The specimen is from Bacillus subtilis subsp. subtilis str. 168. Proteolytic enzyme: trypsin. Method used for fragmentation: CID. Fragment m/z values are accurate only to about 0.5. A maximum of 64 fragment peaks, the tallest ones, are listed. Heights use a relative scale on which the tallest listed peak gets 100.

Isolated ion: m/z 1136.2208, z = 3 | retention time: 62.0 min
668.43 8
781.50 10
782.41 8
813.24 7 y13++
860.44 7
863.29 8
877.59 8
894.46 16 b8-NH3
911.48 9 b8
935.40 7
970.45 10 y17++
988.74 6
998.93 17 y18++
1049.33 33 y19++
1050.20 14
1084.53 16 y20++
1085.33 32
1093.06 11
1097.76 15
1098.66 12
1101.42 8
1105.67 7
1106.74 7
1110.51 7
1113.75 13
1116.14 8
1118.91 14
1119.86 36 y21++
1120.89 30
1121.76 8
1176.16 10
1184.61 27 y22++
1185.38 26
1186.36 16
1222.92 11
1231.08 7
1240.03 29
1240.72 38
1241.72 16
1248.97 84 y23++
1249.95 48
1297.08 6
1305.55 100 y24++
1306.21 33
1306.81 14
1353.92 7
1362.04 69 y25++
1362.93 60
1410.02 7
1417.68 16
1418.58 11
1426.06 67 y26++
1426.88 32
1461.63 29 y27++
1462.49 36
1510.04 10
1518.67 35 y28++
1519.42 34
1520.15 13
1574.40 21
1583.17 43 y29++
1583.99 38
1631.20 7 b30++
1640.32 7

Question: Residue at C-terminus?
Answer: Lysine, written K.

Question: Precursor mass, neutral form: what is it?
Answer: By the relation M = (m/z − 1.00728) × 3, M is 3405.641 Da.

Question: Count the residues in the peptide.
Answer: A total of 31 residues.

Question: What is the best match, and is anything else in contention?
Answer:
1. NQENAQLIQEAATGAGSVEAIYNTLERC(+57.02)IDK [almost certain, 99%]

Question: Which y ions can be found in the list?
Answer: y13, y17, y18, y19, y20, y21, y22, y23, y24, y25, y26, y27, y28 and y29.

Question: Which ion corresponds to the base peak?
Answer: Ion: y24++. m/z: 1305.55. Corresponds to the last 24 residues (IQEAATGAGSVEAIYNTLERCIDK), charge 2+.